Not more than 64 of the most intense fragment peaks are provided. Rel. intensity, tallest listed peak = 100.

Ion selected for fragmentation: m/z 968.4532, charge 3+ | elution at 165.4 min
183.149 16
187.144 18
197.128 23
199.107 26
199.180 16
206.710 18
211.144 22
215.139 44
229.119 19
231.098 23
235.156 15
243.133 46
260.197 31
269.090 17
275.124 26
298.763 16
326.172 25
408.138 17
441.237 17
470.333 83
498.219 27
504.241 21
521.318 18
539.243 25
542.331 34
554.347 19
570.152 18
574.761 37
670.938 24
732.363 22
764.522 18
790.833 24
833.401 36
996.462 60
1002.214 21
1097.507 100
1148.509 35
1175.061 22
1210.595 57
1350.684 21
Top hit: HHLLEM(ox)ADNASTEDLLTYTLDEAER (confidence 90%)
Mods: oxidation on M6
Molecular formula: C122H191N33O47S
Theoretical neutral mass: 2902.3291 Da
Share of listed intensity explained: 38%
Backbone bonds with an ion: 10 of 24
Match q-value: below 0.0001
Order taken from the database: L3-N9, S11-D14, L20-D21, E22-R25
Assignments:
ion	m/z
b2	275.124
y4	504.241
b9 2+	539.243
b10 2+	574.761
y6	732.363
b14 2+	790.833
y7	833.401
y8	996.462
y9	1097.507
b10	1148.509
y10	1210.595

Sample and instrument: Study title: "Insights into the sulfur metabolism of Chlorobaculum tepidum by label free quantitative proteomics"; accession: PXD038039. Source organism: Chlorobaculum tepidum TLS. Experimental condition: material: whole cell lysate; time: 20 hours post incubation. Digestion of the proteins employed trypsin. Fragmentation | HCD.